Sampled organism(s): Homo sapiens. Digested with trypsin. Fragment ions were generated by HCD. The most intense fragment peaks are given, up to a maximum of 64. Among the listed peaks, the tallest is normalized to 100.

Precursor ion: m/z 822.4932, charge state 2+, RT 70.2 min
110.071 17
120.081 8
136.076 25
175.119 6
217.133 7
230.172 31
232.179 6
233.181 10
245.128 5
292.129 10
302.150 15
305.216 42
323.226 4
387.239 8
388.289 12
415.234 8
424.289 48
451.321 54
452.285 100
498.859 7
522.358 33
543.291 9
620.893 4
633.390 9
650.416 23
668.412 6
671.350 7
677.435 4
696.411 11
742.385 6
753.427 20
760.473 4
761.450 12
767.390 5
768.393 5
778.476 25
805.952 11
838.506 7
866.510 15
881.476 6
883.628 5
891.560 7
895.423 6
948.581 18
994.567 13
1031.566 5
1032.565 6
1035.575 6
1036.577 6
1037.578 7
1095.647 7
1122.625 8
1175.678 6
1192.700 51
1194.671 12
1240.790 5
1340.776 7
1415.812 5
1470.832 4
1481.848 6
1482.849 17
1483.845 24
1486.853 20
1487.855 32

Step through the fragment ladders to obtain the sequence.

Precursor neutral mass is 1642.972 Da (m/z 822.4932, charge state 2+).

Reading the y ions from the C-terminus, with water plus a proton (19.018) as the start:
y1 451.321: +432.303 = K(+304.21)
y2 522.358: +71.037 = A
y3 650.416: +128.058 = Q
y4 778.476: +128.060 = Q
y5 891.560: +113.084 = L/I
y6 948.581: +57.021 = G
y7 1095.647: +147.066 = F
y8 1192.700: +97.053 = P
Whole peptide (MH+) minus the last y ion: 451.28 = F with the terminal +304.21

The b series is read from the N-terminus and starts from a proton (1.007):
b1 452.285: +451.278 = F with the terminal +304.21
b3 696.411: +244.126 = maybe F + P, or L/I + M; order not shown
b4 753.427: +57.016 = G
b5 866.510: +113.083 = L/I
b6 994.567: +128.057 = Q
b7 1122.625: +128.058 = Q
The last b ion falls 503.34 short of MH+ minus water, which corresponds to maybe A + K(+304.21); order not shown

It matches [+304.2071]-FPFGIQQAK[+304.2071], which is 1642.969 Da by calculation. Telling L from I takes more than these masses.

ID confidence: 99%
Peak annotations: 451.321 (y1), 522.358 (y2), 650.416 (y3), 778.476 (y4), 891.560 (y5), 948.581 (y6), 1095.647 (y7), 1192.700 (y8), 452.285 (b1), 696.411 (b3), 753.427 (b4), 866.510 (b5), 994.567 (b6), 1122.625 (b7), 633.390 (y3-NH3), 761.450 (y4-NH3), 1175.678 (y8-NH3), 424.289 (a1), 668.412 (a3), 217.133 (internal-PF-CO), 245.128 (internal-PF), 302.150 (internal-PFG), 415.234 (internal-PFGI), 543.291 (internal-PFGIQ), 671.350 (internal-PFGIQQ), 120.081 (imm F), 305.216 (cleaved tag)